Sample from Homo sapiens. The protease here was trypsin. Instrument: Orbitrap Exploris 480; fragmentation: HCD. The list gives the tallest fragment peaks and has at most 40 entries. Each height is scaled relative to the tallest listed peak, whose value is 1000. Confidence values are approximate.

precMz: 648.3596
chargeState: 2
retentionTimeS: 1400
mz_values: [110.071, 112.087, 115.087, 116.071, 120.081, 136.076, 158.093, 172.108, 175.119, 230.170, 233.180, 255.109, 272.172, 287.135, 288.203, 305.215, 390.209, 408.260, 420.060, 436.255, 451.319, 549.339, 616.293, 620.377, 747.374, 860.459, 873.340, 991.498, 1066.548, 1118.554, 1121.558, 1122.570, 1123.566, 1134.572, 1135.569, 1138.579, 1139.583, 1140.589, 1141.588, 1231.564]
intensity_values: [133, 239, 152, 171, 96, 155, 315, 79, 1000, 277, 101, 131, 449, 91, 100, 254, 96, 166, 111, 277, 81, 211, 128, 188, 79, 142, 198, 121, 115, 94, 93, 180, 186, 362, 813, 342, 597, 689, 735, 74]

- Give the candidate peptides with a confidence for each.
  1. (tmtpro)-MLASQASAGR, 0.99

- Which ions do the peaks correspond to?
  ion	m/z
y_1	175.119
y_4	390.209
y_8	747.374
y_9	860.459
b_1	436.255
b_2	549.339
b_3	620.377
y_1-NH3	158.093
a_1	408.260
internal ASQ	287.135
R-NH3 immonium	112.087
cleaved tag	305.215

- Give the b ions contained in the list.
  b1, b2 and b3.